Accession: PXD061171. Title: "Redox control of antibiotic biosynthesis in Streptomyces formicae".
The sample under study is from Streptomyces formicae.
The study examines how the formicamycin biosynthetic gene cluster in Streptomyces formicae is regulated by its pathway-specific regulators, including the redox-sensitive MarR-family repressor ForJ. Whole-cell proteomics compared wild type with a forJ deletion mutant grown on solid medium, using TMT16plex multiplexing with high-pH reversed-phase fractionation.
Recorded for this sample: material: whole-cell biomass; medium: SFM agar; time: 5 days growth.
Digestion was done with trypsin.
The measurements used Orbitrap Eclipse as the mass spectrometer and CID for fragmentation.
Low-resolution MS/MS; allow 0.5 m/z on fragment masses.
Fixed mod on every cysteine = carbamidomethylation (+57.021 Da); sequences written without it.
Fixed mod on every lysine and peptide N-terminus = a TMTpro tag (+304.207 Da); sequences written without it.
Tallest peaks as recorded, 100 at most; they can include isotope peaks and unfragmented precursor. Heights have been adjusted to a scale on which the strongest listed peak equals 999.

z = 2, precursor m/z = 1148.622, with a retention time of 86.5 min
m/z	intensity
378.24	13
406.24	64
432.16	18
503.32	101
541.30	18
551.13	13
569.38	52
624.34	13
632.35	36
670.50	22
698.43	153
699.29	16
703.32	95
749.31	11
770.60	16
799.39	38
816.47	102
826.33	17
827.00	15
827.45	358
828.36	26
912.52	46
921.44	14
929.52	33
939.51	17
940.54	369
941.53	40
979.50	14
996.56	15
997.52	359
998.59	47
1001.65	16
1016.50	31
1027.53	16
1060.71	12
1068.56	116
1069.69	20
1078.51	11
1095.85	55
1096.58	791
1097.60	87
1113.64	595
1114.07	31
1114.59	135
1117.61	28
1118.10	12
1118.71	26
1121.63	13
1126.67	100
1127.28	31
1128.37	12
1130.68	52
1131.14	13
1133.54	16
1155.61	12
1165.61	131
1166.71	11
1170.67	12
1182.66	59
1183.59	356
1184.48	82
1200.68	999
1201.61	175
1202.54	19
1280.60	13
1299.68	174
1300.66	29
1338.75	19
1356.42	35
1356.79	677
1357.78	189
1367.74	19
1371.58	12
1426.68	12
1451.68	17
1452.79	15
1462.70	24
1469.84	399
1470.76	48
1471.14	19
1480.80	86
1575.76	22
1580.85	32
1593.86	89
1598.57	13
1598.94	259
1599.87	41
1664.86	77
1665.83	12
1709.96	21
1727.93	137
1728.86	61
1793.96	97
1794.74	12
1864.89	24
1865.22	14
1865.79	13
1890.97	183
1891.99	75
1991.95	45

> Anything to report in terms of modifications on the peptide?
None to report.

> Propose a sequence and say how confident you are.
TYEELGVSPSLLAEAGTVR
Certainty: very high

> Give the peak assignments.
b1	406.24
y5	503.32
b2	569.38
y6	632.35
b3	698.43
b3 iso1	699.29
y7	703.32
y8	816.47
b4	827.45
b4 iso1	828.36
y9	929.52
b5	940.54
b5 iso1	941.53
b6	997.52
y10	1016.50
a7	1068.56
b7	1096.58
b7 iso1	1097.60
y11	1113.64
b8-H2O	1165.61
b8-H2O iso1	1166.71
y12-H2O	1182.66
b8	1183.59
b8 iso1	1184.48
y12	1200.68
y12 iso1	1201.61
y13	1299.68
y13 iso1	1300.66
y14	1356.79
y14 iso1	1357.78
b10	1367.74
b11-H2O	1462.70
y15	1469.84
y15 iso1	1470.76
b11	1480.80
b12-H2O	1575.76
y16-H2O	1580.85
b12	1593.86
y16	1598.94
y16 iso1	1599.87
b13	1664.86
b13 iso1	1665.83
y17-H2O	1709.96
y17	1727.93
y17 iso1	1728.86
b14	1793.96
b15	1864.89
y18	1890.97
y18 iso1	1891.99